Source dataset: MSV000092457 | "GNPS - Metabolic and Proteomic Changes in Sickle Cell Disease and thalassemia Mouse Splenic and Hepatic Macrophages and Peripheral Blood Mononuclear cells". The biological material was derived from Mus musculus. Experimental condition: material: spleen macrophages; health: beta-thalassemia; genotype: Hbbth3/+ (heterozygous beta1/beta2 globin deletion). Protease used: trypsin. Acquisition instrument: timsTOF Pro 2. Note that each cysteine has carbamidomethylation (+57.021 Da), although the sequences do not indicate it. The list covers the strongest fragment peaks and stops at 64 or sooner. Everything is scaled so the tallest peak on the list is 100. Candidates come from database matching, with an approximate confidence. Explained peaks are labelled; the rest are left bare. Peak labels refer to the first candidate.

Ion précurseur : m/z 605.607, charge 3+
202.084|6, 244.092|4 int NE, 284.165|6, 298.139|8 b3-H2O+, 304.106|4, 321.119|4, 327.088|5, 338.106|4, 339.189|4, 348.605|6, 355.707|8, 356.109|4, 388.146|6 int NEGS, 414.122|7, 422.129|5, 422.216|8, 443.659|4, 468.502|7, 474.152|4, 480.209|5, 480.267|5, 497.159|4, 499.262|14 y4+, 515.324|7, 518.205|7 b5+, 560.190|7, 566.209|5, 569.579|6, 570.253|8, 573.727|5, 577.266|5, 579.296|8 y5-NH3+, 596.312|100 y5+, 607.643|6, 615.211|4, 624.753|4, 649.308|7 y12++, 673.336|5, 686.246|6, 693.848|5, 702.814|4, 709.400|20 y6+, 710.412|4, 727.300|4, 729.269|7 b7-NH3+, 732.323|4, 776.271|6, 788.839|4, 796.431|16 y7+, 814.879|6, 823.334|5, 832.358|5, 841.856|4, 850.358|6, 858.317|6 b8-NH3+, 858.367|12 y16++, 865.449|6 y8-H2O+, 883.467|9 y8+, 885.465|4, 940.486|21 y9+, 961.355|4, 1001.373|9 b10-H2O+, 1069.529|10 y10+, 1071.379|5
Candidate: VSESDNNEGSSLPSQHK - very strong, 99%
PTMs: none
Molecular formula: C72H115N23O32
Bonds covered: 9 of 16
Precursor neutral mass: 1813.799 Da
Residues the ladder does not order: S2-D5, S14-K17